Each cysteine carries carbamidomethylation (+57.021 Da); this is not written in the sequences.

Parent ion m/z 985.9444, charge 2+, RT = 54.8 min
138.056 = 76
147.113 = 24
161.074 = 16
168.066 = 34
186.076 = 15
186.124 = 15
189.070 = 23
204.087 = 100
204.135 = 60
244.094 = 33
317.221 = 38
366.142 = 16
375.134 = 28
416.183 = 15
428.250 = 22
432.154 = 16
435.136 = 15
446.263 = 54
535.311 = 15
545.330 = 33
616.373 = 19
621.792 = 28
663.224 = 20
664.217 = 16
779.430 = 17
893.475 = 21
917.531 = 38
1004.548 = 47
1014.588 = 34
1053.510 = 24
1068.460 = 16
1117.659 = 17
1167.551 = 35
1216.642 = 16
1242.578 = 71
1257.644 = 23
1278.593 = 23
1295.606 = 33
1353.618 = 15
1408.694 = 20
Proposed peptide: GMMDQIQNCNYAVELGK
Conf.: 99%
Elemental formula: C81H131N23O28S3 | Calculated monoisotopic mass: 1969.8696 Da | Precursor error: +2.4 ppm | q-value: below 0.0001 | Observed mass: 1969.874 Da | Order taken from the database: G1-M2, M3-D4
Fragment annotation:
138.056 = 76 [unknown]
147.113 = 24 [y1]
161.074 = 16 [a2]
168.066 = 34 [unknown]
186.076 = 15 [unknown]
186.124 = 15 [y2-H2O]
189.070 = 23 [b2]
204.087 = 100 [unknown]
204.135 = 60 [y2]
244.094 = 33 [internal DQ]
317.221 = 38 [y3]
366.142 = 16 [unknown]
375.134 = 28 [internal MDQ]
416.183 = 15 [unknown]
428.250 = 22 [y4-H2O]
432.154 = 16 [unknown]
435.136 = 15 [b4]
446.263 = 54 [y4]
535.311 = 15 [unknown]
545.330 = 33 [y5]
616.373 = 19 [y6]
621.792 = 28 [unknown]
663.224 = 20 [unknown]
664.217 = 16 [unknown]
779.430 = 17 [y7]
893.475 = 21 [y8]
917.531 = 38 [unknown]
1004.548 = 47 [unknown]
1014.588 = 34 [unknown]
1053.510 = 24 [y9]
1068.460 = 16 [unknown]
1117.659 = 17 [unknown]
1167.551 = 35 [y10]
1216.642 = 16 [unknown]
1242.578 = 71 [unknown]
1257.644 = 23 [unknown]
1278.593 = 23 [y11-NH3]
1295.606 = 33 [y11]
1353.618 = 15 [unknown]
1408.694 = 20 [y12]

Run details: The proteins underwent trypsin digestion. How were the ions fragmented? By HCD.